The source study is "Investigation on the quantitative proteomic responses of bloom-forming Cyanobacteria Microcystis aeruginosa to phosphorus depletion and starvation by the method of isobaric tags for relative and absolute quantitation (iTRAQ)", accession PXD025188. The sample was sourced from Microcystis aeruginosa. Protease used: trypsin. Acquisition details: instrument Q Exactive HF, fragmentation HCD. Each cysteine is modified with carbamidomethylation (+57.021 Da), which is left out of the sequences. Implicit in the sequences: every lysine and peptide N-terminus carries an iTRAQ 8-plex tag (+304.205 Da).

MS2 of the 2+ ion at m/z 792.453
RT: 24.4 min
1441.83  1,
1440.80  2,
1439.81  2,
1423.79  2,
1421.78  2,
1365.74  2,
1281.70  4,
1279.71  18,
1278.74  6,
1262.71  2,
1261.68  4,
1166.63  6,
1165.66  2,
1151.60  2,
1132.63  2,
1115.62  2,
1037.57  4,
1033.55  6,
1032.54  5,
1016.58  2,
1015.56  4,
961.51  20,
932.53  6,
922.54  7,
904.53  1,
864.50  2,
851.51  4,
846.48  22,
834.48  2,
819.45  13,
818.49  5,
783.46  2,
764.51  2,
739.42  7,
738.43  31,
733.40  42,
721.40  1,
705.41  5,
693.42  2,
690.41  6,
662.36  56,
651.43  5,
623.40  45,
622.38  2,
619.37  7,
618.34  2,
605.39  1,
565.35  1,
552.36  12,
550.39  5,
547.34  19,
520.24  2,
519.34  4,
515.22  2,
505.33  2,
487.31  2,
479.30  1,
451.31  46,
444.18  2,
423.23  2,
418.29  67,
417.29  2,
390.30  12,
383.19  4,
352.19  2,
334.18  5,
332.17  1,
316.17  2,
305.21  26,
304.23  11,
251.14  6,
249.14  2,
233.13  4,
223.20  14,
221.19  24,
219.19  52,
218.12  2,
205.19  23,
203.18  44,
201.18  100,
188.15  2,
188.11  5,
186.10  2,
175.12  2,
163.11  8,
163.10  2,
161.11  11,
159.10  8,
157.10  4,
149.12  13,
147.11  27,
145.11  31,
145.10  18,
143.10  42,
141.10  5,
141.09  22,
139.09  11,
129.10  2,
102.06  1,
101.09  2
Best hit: IEDALN(deam)ATK, probability 0.50 or LEDAIN(deam)ATK, probability 0.50
These differ only by I and L, which have the same mass.
Observed mass: 1582.891 Da
Ions assigned (top candidate): 102.06 = imm(E), 305.21 = cleaved tag, 390.30 = a1, 418.29 = b1, 451.31 = y1, 519.34 = a2, 547.34 = b2, 552.36 = y2, 605.39 = y3-H2O, 623.40 = y3, 662.36 = b3, 705.41 = a4, 721.40 = y4-NH3, 733.40 = b4, 738.43 = y4, 783.46 = p-H2O²⁺, 818.49 = a5, 834.48 = y5-NH3, 846.48 = b5, 851.51 = y5, 904.53 = y6-H2O, 922.54 = y6, 961.51 = b6, 1032.54 = b7, 1033.55 = b7 M+1, 1037.57 = y7